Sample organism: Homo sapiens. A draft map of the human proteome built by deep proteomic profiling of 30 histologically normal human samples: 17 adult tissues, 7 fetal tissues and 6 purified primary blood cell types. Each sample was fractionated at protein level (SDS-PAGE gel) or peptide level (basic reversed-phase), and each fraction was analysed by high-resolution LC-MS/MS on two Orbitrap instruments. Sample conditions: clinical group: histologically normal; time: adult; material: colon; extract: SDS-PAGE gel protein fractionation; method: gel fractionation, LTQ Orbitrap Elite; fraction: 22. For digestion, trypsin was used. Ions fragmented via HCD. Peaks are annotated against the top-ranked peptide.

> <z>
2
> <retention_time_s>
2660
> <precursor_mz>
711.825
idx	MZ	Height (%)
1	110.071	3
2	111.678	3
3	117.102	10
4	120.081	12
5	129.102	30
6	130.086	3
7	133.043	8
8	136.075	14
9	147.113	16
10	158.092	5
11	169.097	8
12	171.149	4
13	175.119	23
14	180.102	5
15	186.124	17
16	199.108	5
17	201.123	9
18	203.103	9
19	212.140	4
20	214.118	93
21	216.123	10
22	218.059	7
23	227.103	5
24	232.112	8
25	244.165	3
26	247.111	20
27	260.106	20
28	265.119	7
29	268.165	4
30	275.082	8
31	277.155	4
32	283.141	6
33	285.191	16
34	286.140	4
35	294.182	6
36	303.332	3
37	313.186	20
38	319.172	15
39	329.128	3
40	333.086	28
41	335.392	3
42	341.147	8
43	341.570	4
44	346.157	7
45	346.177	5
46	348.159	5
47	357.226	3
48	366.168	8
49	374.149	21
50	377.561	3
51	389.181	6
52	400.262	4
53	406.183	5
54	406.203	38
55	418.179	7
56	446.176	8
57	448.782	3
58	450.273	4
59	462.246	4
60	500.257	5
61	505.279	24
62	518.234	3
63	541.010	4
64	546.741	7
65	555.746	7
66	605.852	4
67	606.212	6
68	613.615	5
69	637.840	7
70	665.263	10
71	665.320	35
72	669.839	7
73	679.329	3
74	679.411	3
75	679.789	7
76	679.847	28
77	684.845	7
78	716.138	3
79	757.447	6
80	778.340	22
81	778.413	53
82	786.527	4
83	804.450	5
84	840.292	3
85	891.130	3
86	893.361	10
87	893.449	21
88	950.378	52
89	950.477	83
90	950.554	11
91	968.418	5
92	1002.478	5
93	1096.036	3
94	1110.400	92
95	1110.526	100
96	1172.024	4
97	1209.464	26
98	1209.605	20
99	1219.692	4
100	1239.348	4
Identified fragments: 175.12 [y1+]; 319.17 [y3+]; 406.20 [y4+]; 214.12 [b3+]; 313.19 [b4+]; 158.09 [y1-NH3+]; 389.18 [y4-NH3+]; 186.12 [a3+]; 285.19 [a4+]; 133.04 [C(cam) immonium]
Sequences that fit:
- GGVVC[+57.0215]GDLC[+57.0215]VSGSR, probability 0.90
Mods: carbamidomethylation on C5 and carbamidomethylation on C9
Monoisotopic mass: 1421.6391 Da
Neutral mass: 1421.635 Da